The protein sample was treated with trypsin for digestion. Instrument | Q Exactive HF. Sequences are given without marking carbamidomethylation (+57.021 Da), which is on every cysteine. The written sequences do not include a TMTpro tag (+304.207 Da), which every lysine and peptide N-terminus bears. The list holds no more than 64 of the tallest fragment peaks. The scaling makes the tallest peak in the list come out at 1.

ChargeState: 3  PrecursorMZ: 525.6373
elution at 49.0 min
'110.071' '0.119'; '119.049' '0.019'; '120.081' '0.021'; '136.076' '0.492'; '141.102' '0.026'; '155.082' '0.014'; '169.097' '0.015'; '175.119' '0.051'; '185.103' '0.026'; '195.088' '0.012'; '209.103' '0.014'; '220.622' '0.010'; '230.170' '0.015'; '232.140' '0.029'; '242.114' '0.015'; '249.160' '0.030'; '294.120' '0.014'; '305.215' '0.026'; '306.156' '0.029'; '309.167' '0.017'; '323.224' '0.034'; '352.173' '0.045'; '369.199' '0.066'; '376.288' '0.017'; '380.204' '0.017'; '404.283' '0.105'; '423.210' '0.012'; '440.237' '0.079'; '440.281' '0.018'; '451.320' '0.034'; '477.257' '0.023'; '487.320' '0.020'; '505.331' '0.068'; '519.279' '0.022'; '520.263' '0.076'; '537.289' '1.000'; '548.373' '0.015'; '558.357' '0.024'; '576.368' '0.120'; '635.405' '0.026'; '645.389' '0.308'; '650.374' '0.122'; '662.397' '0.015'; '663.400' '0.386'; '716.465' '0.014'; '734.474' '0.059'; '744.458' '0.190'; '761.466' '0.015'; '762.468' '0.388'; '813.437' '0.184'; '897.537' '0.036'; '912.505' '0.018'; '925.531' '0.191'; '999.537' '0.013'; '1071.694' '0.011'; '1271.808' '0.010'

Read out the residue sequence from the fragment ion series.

Converting the precursor at m/z 525.6373 (3+) to neutral mass gives 1573.890 Da.

y series | from C-terminus | start H2O + H+ (19.018):
y1 175.119: +156.101 = R
y2 232.140: +57.021 = G
y3 369.199: +137.059 = H
y4 440.237: +71.038 = A
y5 537.289: +97.052 = P
y6 650.374: +113.085 = L/I
y7 813.437: +163.063 = Y
y8 912.505: +99.068 = V
y9 999.537: +87.032 = S
From: last y ion; to: whole peptide (MH+); difference: 575.36 = a gap that this step does not resolve

With a proton (1.007) as the starting point, the b ladder from the N-terminus reads:
b1 404.283: +403.276 = V with the terminal +304.21
b2 505.331: +101.048 = T
b3 576.368: +71.037 = A
b4 663.400: +87.032 = S
b5 762.468: +99.068 = V
b6 925.531: +163.063 = Y

The peptide matched here is VTASVYIPAHGR; its mass is calculated as 1573.890 Da. Note that the steps do not separate L from I.

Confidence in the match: confident
Marked peaks:
- immonium H, 110.071
- immonium Y, 136.076
- int(PA-CO), 141.102
- int(PA), 169.097
- y1, 175.119
- y3 2+, 185.103
- int(HG), 195.088
- int(AH), 209.103
- y4 2+, 220.622
- y2, 232.140
- intact tag, 305.215
- int(PAH), 306.156
- y3-NH3, 352.173
- y3, 369.199
- a1, 376.288
- b1, 404.283
- y4-NH3, 423.210
- y4, 440.237
- b2-H2O, 487.320
- b2, 505.331
- y5-NH3, 520.263
- y5, 537.289
- a3, 548.373
- b3-H2O, 558.357
- b3, 576.368
- a4, 635.405
- b4-H2O, 645.389
- y6, 650.374
- b4, 663.400
- a5, 734.474
- b5-H2O, 744.458
- b5, 762.468
- y7, 813.437
- a6, 897.537
- y8, 912.505
- b6, 925.531
- y9, 999.537